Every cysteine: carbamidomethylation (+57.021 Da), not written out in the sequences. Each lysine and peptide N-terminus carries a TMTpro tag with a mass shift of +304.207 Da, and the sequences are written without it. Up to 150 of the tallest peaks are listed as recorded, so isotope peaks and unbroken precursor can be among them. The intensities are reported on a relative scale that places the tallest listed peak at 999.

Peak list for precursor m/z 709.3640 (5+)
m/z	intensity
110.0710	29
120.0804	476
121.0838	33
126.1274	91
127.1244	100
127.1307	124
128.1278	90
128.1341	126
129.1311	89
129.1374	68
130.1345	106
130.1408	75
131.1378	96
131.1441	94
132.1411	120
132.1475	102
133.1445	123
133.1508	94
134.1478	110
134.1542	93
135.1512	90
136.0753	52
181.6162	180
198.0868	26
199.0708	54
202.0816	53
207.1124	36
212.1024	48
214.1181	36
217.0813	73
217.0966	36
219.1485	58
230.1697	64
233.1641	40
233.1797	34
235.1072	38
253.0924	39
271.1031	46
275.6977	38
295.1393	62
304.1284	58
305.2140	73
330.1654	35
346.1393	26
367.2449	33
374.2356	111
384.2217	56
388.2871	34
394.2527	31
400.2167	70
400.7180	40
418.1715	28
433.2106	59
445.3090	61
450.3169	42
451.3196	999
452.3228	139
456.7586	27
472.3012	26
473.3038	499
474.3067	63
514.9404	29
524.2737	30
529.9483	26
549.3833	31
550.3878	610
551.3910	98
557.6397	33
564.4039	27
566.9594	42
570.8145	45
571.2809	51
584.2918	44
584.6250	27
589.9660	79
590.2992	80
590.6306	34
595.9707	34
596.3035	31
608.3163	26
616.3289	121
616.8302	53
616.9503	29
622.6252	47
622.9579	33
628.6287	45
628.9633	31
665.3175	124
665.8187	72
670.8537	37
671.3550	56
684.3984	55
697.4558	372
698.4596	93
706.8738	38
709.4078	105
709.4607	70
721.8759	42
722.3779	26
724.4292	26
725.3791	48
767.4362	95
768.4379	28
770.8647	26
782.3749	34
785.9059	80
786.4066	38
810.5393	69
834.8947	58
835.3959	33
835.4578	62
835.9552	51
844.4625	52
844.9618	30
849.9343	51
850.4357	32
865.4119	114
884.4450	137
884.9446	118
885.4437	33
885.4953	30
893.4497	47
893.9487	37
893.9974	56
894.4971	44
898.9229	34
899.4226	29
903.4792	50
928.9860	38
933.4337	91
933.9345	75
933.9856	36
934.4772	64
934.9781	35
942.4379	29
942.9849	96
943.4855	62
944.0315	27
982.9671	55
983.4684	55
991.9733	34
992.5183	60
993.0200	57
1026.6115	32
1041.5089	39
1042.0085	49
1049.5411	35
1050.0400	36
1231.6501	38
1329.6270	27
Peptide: S[+79.9663]VPNT[+79.9663]PLRPNQQSVVNSSFSELFVK
Certainty: 0.99
Modified residues: phosphorylation on S1 and phosphorylation on T5; Formula: C139[13C]14H248N36[15N]4O51P2; Calculated monoisotopic mass: 3541.7868 Da; Precursor error: -0.9 ppm; Share of listed intensity explained: 70%; Bonds covered: 14 of 24; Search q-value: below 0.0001; From protein: Thyroid receptor-interacting protein 11 (TRIP11, Q15643); Species: Homo sapiens; Observed mass: 3541.784 Da; Residues whose order the peaks leave open: S1-V2, P3-N4, T5-R8, P9-N10, N16-F19, S20-E21
Assignments: 120.0804 is imm(F), 121.0838 is imm(F) isotope, 126.1274 is reporter, 127.1244 is reporter, 127.1307 is reporter, 128.1278 is reporter, 128.1341 is reporter, 129.1311 is reporter, 129.1374 is reporter, 130.1345 is reporter, 130.1408 is reporter, 131.1378 is reporter, 131.1441 is reporter, 132.1411 is reporter, 132.1475 is reporter, 133.1445 is reporter, 133.1508 is reporter, 134.1478 is reporter, 134.1542 is reporter, 135.1512 is reporter, 199.0708 is int. SE-H2O, 202.0816 is int. NS, 207.1124 is int. SF-CO, 212.1024 is int. PN, 214.1181 is int. VN, 217.0813 is int. SE, 217.0966 is int. SF-H2O, 235.1072 is int. SF, 275.6977 is y2²⁺, 305.2140 is whole tag, 330.1654 is int. SEL, 367.2449 is int. PLR, 400.2167 is int. SVVN, 451.3196 is y1, 452.3228 is y1 isotope, 473.3038 is b2-H3PO4, 474.3067 is b2-H3PO4 isotope, 550.3878 is y2, 551.3910 is y2 isotope, 571.2809 is b2, 616.3289 is b8-H3PO4²⁺, 616.8302 is b8-H3PO4²⁺ isotope, 665.3175 is b8²⁺, 665.8187 is b8²⁺ isotope, 684.3984 is b4-H3PO4, 697.4558 is y3, 698.4596 is y3 isotope, 721.8759 is b10-H3PO4²⁺, 722.3779 is b10-H3PO4²⁺ isotope, 770.8647 is b10²⁺, 782.3749 is b4, 785.9059 is b11-H3PO4²⁺, 786.4066 is b11-H3PO4²⁺ isotope, 810.5393 is y4, 834.8947 is b11²⁺, 835.3959 is b11²⁺ isotope, 849.9343 is b12-H3PO4²⁺, 850.4357 is b12-H3PO4²⁺ isotope, 865.4119 is b5-H3PO4, 893.4497 is b13-H3PO4²⁺, 893.9487 is b13-H3PO4²⁺ isotope, 898.9229 is b12²⁺, 899.4226 is b12²⁺ isotope, 933.4337 is b13-H2O²⁺, 933.9345 is b13-H2O²⁺ isotope, 942.4379 is b13²⁺, 942.9849 is b14-H3PO4²⁺, 943.4855 is b14-H3PO4²⁺ isotope, 982.9671 is b14-H2O²⁺, 983.4684 is b14-H2O²⁺ isotope, 991.9733 is b14²⁺, 992.5183 is b15-H3PO4²⁺, 993.0200 is b15-H3PO4²⁺ isotope, 1026.6115 is y6, 1041.5089 is b15²⁺, 1042.0085 is b15²⁺ isotope, 1049.5411 is b16-H3PO4²⁺, 1050.0400 is b16-H3PO4²⁺ isotope, 1231.6501 is b8-H3PO4, 1329.6270 is b8

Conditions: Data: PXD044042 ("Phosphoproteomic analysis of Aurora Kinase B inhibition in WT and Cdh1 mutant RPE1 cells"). Sample organism: Homo sapiens. Sample details: strain: RPE1; material: cells; tmt mix: wild type and Cdh1 mutant, barasertib and untreated. The enzyme used for digestion was trypsin. Mass spectrometer: Orbitrap Eclipse. Fragmentation method: HCD.